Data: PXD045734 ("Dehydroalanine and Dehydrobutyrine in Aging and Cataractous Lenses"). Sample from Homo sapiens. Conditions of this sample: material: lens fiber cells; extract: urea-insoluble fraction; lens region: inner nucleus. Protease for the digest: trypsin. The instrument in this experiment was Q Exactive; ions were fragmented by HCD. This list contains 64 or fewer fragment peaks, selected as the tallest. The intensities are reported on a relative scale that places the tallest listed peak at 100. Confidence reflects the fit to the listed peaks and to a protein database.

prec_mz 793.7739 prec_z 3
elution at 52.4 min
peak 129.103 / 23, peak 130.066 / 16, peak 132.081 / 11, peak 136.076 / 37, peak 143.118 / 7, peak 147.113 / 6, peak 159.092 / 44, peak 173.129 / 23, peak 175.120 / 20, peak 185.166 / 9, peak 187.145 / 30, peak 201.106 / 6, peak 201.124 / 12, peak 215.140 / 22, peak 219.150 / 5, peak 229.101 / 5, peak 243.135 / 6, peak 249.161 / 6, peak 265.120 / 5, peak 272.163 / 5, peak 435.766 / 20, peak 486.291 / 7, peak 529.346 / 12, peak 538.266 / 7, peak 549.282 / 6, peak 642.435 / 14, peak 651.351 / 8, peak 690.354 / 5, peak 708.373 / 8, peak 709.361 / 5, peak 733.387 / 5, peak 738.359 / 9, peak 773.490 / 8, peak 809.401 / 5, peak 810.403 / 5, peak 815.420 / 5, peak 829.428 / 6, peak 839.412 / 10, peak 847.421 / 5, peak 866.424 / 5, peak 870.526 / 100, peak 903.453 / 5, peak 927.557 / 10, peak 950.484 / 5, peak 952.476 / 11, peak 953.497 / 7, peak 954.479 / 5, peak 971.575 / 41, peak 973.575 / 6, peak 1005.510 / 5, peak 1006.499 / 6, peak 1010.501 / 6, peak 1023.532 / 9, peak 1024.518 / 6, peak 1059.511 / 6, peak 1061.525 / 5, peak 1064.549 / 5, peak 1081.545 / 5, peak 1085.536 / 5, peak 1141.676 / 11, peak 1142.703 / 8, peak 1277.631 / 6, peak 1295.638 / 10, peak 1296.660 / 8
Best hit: TLADHLGMIAGGTGITPMLQLIR
Probability correct: 0.99
Modified residues: none
Formula: C104H179N29O30S2
Calculated monoisotopic mass: 2378.2814 Da
Precursor mass error: +7.8 ppm
Explained intensity: 49%
Bonds covered: 13 of 22
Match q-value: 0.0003
Annotation:
- 870.526: y7
- 971.575: y8
- 187.145: a2
- 215.140: b2
- 435.766: y7++
- 175.120: y1
- 642.435: y5
- 529.346: y4
- 1141.676: y10
- 1295.638: b14
- 839.412: b8
- 1023.532: b10
- 708.373: b7
- 651.351: b6
- 486.291: y8++
- 538.266: b5
- 1277.631: b14-H2O
- 201.106: internal PM-CO
- 690.354: b7-H2O
- 1005.510: b10-H2O
- 272.163: internal TGI
- 229.101: internal PM